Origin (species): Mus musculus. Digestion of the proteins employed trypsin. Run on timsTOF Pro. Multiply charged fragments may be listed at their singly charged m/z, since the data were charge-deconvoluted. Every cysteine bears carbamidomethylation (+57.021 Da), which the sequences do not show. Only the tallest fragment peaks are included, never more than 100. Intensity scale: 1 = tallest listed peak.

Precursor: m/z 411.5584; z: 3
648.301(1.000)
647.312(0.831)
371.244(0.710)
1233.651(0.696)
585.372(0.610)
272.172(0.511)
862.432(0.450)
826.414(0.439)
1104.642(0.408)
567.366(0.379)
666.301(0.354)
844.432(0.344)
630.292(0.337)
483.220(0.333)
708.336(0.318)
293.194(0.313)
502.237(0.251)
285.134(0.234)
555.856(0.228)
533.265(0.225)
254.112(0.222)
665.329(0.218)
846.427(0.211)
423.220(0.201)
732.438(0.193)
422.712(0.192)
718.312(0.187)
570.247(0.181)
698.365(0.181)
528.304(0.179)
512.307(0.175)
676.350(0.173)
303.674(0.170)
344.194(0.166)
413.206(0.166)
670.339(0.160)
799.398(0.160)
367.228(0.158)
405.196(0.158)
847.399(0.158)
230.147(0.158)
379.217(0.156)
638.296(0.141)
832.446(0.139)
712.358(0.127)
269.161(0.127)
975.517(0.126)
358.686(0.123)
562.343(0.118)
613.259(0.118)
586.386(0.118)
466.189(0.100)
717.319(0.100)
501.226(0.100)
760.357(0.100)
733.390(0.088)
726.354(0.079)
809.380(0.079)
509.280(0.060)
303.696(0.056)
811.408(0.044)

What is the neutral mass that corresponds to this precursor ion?
It comes to 1231.653 Da, via (m/z − 1.00728) × 3.

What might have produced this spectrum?
EKDQFK[hydroxyisobutyryl]VPR (fairly confident)

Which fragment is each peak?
{"a_2": 230.147, "y_2": 272.172, "y_4(2+)": 293.194, "y_3": 371.244, "b_6-H2O(2+)": 422.712, "b_4-H2O": 483.220, "b_4": 501.226, "y_4": 585.372, "b_5-H2O": 630.292, "b_5": 648.301, "y_5": 732.438, "b_6-H2O": 844.432, "b_6": 862.432, "y_7": 975.517}

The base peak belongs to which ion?
m/z 648.301 corresponds to b_5, i.e. the first 5 residues (EKDQF), charge 1+.

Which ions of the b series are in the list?
b4, b5 and b6.

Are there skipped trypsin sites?
The chain stayed uncut after K2, which makes 1.